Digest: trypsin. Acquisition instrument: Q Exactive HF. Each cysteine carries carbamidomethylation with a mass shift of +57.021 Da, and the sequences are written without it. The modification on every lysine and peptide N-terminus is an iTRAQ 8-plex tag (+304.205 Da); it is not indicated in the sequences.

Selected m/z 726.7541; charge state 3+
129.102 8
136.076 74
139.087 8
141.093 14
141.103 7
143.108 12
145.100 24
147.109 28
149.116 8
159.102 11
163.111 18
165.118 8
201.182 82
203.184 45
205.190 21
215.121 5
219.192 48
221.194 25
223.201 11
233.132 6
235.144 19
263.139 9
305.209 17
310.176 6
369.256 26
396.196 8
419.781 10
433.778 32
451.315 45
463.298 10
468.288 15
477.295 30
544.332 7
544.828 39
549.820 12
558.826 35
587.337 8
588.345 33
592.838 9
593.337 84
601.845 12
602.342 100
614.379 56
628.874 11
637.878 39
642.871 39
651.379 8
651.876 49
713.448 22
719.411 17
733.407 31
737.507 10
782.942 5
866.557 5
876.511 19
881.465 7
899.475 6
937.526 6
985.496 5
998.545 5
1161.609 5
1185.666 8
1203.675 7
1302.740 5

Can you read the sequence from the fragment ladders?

The precursor at m/z 726.7541, charge 3+, has a neutral mass of 2177.240 Da.

For the y series, read from the C-terminus and start from water plus a proton (19.018):
y1 451.315: +432.297 = K(+304.21)
y2 614.379: +163.064 = Y
y3 713.448: +99.069 = V
y4 876.511: +163.063 = Y
From the final y ion to the full peptide (MH+): 1301.74 = an unread stretch

b series read N-terminus first; origin at a proton (1.007):
b1 737.507: +736.500 = K(+304.21) with the terminal +304.21
b2 866.557: +129.050 = E
b? 1203.675: +337.118 = an unread stretch
b? 1302.740: +99.065 = V

What the steps support is KE[337.118 Da]VYVYK; they leave the rest open.

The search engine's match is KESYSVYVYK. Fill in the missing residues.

337.118 = SYS (calculated 337.127)
Whole peptide: calculated 2177.250 Da, measured 2177.240.

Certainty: very high, 99%
Peak identities: [(451.32, "y1"), (614.38, "y2"), (713.45, "y3"), (876.51, "y4"), (737.51, "b1"), (369.26, "b1++"), (866.56, "b2"), (433.78, "b2++"), (477.30, "b3++"), (558.83, "b4++"), (1203.68, "b5"), (602.34, "b5++"), (1302.74, "b6"), (651.88, "b6++"), (733.41, "b7++"), (782.94, "b8++"), (468.29, "b3-H2O++"), (549.82, "b4-H2O++"), (1185.67, "b5-H2O"), (593.34, "b5-H2O++"), (642.87, "b6-H2O++"), (235.14, "internal VY-CO"), (263.14, "internal VY"), (136.08, "Imm-Y"), (305.21, "whole tag")]